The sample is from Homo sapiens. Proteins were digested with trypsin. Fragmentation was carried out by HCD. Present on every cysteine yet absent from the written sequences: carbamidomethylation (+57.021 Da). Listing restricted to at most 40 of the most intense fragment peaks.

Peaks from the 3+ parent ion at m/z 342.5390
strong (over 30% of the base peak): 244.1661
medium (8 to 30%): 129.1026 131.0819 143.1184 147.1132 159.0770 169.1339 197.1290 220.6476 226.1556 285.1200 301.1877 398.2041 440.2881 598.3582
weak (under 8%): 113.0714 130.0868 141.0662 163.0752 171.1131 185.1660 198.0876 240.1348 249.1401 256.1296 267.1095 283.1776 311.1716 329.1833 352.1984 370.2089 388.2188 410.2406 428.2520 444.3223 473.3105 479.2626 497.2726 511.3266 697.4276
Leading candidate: GTGIVSAPVPK
ID confidence: near certain, 99%
PTMs: none | Molecular formula: C46H80N12O14 | Explained intensity: 82% | Cleavages seen: 7 of 10 | From protein: Small ribosomal subunit protein uS5 (RPS2, P15880) | Location: 201-211 | Observed mass: 1024.595 Da | Order taken from the database: G1-T2, G3-I4, P8-V9
Interpreted peaks: 147.1132 [y(1)], 244.1661 [y(2)], 440.2881 [y(4)], 220.6476 [y(4)++], 511.3266 [y(5)], 598.3582 [y(6)], 697.4276 [y(7)], 159.0770 [b(2)], 329.1833 [b(4)], 428.2520 [b(5)], 129.1026 [y(1)-H2O], 130.0868 [y(1)-NH3], 226.1556 [y(2)-H2O], 141.0662 [b(2)-H2O], 198.0876 [b(3)-H2O], 311.1716 [b(4)-H2O], 410.2406 [b(5)-H2O], 497.2726 [b(6)-H2O], 131.0819 [a(2)], 301.1877 [a(4)], 143.1184 [GI-CO internal], 169.1339 [PV-CO internal], 171.1131 [GI internal], 197.1290 [PV internal], 256.1296 [SAP internal]